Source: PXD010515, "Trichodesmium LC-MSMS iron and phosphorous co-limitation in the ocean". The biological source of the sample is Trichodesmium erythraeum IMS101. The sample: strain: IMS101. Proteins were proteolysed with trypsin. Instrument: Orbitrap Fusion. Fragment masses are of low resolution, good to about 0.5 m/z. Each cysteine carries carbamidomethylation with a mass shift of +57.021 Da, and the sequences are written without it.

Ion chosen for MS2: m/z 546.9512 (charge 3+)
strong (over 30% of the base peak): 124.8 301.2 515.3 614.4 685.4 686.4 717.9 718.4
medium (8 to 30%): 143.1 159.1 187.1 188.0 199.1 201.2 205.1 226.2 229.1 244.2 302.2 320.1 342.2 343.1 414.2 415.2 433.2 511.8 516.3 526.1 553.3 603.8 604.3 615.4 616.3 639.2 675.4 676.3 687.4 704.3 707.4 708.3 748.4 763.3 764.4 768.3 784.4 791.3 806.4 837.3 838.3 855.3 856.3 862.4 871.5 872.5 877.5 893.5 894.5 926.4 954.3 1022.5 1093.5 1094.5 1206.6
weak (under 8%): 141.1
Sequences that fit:
* GM[Oxidation]DILAESVAVTLGPK + a sodium ion in place of a proton (+21.982 Da) (site open) (prob. 0.90)
Protein match: Chaperonin GroEL 2 (groEL2, Q10WQ4)
Location: 18-33
Organism: Trichodesmium erythraeum
Neutral mass: 1637.832 Da
Assigned peaks: 244.2: y2 | 301.2: y3 | 414.2: y4 | 515.3: y5 | 614.4: y6 | 685.4: y7 | 784.4: y8 | 871.5: y9 | 1022.5: y10 | 511.8: y10++ | 1093.5: y11 | 1206.6: y12 | 603.8: y12++ | 717.9: y14++ | 791.3: y15++ | 205.1: b2 | 320.1: b3 | 433.2: b4 | 768.3: b7 | 855.3: b8 | 954.3: b9 | 226.2: y2-H2O | 187.1: b2-H2O | 837.3: b8-H2O | 415.2: y4 iso1 | 516.3: y5 iso1 | 615.4: y6 iso1 | 686.4: y7 iso1 | 838.3: b8-H2O iso1 | 856.3: b8 iso1 | 872.5: y9 iso1 | 1094.5: y11 iso1